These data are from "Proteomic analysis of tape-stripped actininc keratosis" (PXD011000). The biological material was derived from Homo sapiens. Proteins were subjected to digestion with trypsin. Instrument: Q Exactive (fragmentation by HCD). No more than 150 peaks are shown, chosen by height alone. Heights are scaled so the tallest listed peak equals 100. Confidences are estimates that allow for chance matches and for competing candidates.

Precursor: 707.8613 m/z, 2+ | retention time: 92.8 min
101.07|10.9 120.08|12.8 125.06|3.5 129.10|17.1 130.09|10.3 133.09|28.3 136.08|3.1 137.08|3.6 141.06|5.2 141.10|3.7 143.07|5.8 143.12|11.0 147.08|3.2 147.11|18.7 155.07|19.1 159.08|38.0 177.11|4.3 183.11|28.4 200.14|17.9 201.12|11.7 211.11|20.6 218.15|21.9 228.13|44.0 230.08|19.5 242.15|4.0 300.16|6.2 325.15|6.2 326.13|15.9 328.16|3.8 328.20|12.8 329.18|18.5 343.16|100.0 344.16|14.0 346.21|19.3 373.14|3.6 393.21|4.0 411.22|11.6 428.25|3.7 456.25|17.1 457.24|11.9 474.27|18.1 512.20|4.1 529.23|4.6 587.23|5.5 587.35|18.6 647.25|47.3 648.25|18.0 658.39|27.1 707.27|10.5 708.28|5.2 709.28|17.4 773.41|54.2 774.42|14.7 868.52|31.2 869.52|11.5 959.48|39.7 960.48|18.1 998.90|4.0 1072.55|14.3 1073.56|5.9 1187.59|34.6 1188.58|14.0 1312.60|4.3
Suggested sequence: LNDLE[Carbamidomethyl]DALQQAK
Confidence in the match: fairly confident
Formula: C59H99N17O23
Intensity explained: 63%
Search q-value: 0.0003
Protein match: Keratin, type II cytoskeletal 1 (KRT1, P04264)
Protein positions: 444-455
Neutral mass: 1413.708 Da
Fragment ions: 101.07 [Q immonium], 129.10 [y1-H2O], 130.09 [y1-NH3], 147.11 [y1], 200.14 [a2], 201.12 [y2-NH3], 211.11 [b2-NH3], 218.15 [y2], 228.13 [b2], 230.08 [int. ND], 242.15 [int. LQ], 300.16 [int. LE[Carbamidomethyl]], 325.15 [b3-H2O], 326.13 [b3-NH3], 328.16 [int. QQA], 328.20 [y3-H2O], 329.18 [y3-NH3], 343.16 [b3], 344.16 [b3 isotope], 346.21 [y3], 373.14 [int. E[Carbamidomethyl]DA], 457.24 [y4-NH3], 474.27 [y4], 529.23 [int. NDLE[Carbamidomethyl]], 587.35 [y5], 658.39 [y6], 773.41 [y7], 774.42 [y7 isotope], 959.48 [y8], 960.48 [y8 isotope], 1072.55 [y9], 1073.56 [y9 isotope], 1187.59 [y10]